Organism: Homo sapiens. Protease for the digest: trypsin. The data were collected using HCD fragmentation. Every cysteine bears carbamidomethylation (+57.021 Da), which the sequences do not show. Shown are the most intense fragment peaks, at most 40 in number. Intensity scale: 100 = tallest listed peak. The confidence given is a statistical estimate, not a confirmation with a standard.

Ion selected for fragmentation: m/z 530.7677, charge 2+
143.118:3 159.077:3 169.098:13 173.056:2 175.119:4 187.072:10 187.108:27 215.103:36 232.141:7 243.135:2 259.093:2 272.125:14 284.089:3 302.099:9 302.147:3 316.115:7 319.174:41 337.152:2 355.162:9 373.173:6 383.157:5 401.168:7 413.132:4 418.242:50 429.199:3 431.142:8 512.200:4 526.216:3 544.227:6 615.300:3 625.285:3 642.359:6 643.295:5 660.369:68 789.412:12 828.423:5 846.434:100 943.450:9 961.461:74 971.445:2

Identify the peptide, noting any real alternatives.
VDGEELVSGR 0.99

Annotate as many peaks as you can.
175.119 -> y1, 232.141 -> y2, 319.174 -> y3, 418.242 -> y4, 660.369 -> y6, 789.412 -> y7, 846.434 -> y8, 961.461 -> y9, 215.103 -> b2, 272.125 -> b3, 401.168 -> b4, 643.295 -> b6, 302.147 -> y3-NH3, 642.359 -> y6-H2O, 828.423 -> y8-H2O, 943.450 -> y9-H2O, 383.157 -> b4-H2O, 512.200 -> b5-H2O, 625.285 -> b6-H2O, 187.108 -> a2, 373.173 -> a4, 615.300 -> a6, 159.077 -> internal GE-CO, 173.056 -> internal DG, 187.072 -> internal GE, 243.135 -> internal EL, 259.093 -> internal EE, 284.089 -> internal DGE-H2O, 302.099 -> internal DGE, 316.115 -> internal GEE, 429.199 -> internal GEEL, 431.142 -> internal DGEE

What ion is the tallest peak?
The ion y8 gives the peak at m/z 846.434; it corresponds to the last 8 residues (GEELVSGR), charge 1+.

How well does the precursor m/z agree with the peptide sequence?
Calculation gives m/z 530.7671, hence an error of +1.1 ppm.